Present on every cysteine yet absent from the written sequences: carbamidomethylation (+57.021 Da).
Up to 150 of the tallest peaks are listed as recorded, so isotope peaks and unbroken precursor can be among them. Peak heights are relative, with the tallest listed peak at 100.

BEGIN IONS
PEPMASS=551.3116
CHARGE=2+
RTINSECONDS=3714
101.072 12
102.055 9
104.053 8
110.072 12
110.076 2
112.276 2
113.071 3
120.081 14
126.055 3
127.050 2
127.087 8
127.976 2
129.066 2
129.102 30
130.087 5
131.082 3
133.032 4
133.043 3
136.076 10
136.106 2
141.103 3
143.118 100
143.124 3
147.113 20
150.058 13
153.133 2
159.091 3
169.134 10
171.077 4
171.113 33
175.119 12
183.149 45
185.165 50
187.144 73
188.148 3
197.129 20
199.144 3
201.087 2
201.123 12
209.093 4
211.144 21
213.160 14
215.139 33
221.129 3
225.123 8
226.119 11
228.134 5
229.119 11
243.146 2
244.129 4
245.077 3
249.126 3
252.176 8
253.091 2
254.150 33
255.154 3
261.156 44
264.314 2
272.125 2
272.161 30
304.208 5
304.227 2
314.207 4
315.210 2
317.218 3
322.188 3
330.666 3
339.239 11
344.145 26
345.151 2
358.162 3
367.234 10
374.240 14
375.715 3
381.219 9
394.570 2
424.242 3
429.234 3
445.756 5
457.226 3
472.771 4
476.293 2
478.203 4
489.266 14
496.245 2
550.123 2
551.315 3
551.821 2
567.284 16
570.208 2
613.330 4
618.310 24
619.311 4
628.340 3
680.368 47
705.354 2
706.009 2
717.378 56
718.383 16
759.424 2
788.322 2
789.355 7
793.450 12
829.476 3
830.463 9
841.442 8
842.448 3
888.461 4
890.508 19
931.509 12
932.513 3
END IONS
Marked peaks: 147.113 -> y1, 261.156 -> y2, 374.240 -> y3, 489.266 -> y4, 618.310 -> y5, 717.378 -> y6, 830.463 -> y7, 931.509 -> y8, 171.113 -> b2, 272.161 -> b3, 129.102 -> y1-H2O, 130.087 -> y1-NH3, 243.146 -> y2-H2O, 244.129 -> y2-NH3, 254.150 -> b3-H2O, 367.234 -> b4-H2O, 143.118 -> a2, 551.315 -> precursor^2, 314.207 -> internal TIV, 344.145 -> internal VED, 358.162 -> internal EDI, 457.226 -> internal IVED, 102.055 -> imm(E), 255.154 -> b3-H2O+i, 345.151 -> internal VED+i, 551.821 -> precursor^2+i, 619.311 -> y5+i, 718.383 -> y6+i, 932.513 -> y8+i
Call: GITIVEDINK (99%)
PTMs: none
Molecular formula: C48H84N12O17
Theoretical neutral mass: 1100.6077 Da
Error: +0.8 ppm
Matched intensity: 43%
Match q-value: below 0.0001
Measured neutral mass: 1100.609 Da

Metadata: Sample: Homo sapiens. Sample conditions: material: brain microvessels; extract: tryptic peptides (FASP). The proteins underwent trypsin digestion. Acquired on Q Exactive HF with HCD.